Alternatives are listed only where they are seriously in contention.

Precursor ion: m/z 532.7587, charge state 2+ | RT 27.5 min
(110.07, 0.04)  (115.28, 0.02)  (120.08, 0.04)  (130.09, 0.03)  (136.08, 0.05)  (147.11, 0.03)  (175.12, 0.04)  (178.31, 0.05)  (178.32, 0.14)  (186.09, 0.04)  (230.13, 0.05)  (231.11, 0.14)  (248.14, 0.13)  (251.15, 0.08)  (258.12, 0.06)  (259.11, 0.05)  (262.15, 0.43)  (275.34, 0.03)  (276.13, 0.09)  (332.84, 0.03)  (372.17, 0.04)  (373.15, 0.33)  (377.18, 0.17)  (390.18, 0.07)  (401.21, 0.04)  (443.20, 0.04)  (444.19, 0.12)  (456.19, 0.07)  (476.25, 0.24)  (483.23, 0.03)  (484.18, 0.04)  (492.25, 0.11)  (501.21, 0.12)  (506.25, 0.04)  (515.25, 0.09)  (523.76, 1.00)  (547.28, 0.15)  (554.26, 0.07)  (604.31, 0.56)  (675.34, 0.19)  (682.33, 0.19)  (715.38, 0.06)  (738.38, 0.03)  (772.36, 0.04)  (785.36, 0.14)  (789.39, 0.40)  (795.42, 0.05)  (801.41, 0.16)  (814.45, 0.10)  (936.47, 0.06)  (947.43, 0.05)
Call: QFNAGAVDSR (99%)
Mods: none; Calculated monoisotopic mass: 1063.5047 Da; Precursor error: -1.7 ppm; Matched intensity: 71%; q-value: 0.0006; Precursor neutral mass: 1063.503 Da; Order not shown by the fragments: Q1-F2
Peak annotations: y1 +R 175.12; y2 +S 262.15; y3 +D 377.18; y4 +V 476.25; y5 +A 547.28; y6 +G 604.31; y7 +A 675.34; y8 +N 789.39; b2 +QF 276.13; b3 +N 390.18; y8-NH3 772.36; b2-H2O 258.12; b2-NH3 259.11; b3-H2O 372.17; b3-NH3 373.15; b4-H2O 443.20; b4-NH3 444.19; b5-NH3 501.21; b8-H2O 785.36; a2 248.14; parent-H2O(2+) 523.76; internal-NA 186.09; immonium F 120.08

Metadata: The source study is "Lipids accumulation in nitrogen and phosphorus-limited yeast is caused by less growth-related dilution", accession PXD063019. Species in the dataset: Yarrowia lipolytica and Rhodotorula toruloides. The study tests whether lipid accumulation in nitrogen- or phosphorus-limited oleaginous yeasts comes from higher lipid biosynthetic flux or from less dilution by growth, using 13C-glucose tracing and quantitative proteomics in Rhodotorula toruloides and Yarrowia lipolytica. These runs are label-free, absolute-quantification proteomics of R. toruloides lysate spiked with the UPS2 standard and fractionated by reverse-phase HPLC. The sample: strain: IFO0880; material: cells; method: label-free data-dependent acquisition, Orbitrap Fusion Lumos. Digestion enzyme: trypsin. Fragmentation: HCD.